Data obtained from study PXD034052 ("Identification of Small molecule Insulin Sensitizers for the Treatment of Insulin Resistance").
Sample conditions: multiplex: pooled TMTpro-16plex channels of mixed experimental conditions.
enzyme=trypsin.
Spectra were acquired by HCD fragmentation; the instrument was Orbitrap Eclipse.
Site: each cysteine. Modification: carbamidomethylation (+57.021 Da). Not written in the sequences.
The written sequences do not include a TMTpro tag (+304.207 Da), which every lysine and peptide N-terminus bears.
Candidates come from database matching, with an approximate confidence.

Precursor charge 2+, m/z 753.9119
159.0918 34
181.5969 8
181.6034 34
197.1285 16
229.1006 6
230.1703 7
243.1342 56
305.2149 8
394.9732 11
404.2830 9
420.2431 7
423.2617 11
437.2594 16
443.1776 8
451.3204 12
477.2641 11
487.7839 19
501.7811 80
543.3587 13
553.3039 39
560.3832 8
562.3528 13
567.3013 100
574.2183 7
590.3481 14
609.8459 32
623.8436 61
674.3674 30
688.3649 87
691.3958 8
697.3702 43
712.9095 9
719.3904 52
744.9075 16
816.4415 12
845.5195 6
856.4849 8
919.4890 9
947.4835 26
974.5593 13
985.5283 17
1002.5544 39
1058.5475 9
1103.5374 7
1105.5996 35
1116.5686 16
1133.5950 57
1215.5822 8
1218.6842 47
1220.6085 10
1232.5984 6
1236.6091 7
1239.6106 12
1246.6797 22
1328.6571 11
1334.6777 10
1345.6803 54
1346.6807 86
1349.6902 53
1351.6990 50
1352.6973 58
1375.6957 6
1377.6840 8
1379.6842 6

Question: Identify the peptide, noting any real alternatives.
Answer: VRPSEEMIEL (99%)

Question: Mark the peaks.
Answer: [(1103.54, "y(9)"), (404.28, "b(1)"), (560.38, "b(2)"), (437.26, "b(5)^2+"), (1002.55, "b(6)"), (501.78, "b(6)^2+"), (1133.60, "b(7)"), (567.30, "b(7)^2+"), (1246.68, "b(8)"), (623.84, "b(8)^2+"), (688.36, "b(9)^2+"), (243.13, "y(2)-H2O"), (543.36, "b(2)-NH3"), (856.48, "b(5)-NH3"), (985.53, "b(6)-NH3"), (1116.57, "b(7)-NH3"), (974.56, "a(6)"), (1105.60, "a(7)"), (1218.68, "a(8)"), (744.91, "prec-H2O^2+"), (443.18, "int(PSEE)"), (574.22, "int(PSEEM)"), (305.21, "intact tag")]

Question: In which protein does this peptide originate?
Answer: PALM2-AKAP2 fusion protein (Pakap, O54931), residues 405 to 414.

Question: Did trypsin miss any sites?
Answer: None present.

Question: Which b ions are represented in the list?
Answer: b1, b2, b5, b6, b7, b8 and b9.

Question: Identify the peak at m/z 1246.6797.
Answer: m/z: 1246.6797 | Ion: b(8) | Description: the first 8 residues (VRPSEEMI), charge 1+